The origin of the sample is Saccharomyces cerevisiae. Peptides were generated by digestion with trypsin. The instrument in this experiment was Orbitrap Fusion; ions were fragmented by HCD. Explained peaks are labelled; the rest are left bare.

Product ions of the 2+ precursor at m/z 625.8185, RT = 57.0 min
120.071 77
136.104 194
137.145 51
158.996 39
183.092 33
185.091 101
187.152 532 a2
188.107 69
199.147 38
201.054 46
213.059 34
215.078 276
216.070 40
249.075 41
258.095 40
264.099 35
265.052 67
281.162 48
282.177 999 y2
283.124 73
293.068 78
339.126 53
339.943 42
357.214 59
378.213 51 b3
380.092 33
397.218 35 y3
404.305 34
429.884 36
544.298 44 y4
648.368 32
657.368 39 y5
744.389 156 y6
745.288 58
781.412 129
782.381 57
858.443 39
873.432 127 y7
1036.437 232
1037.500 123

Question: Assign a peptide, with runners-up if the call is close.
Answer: TLYESLFDPR[Label:13C(6)15N(4)] 99%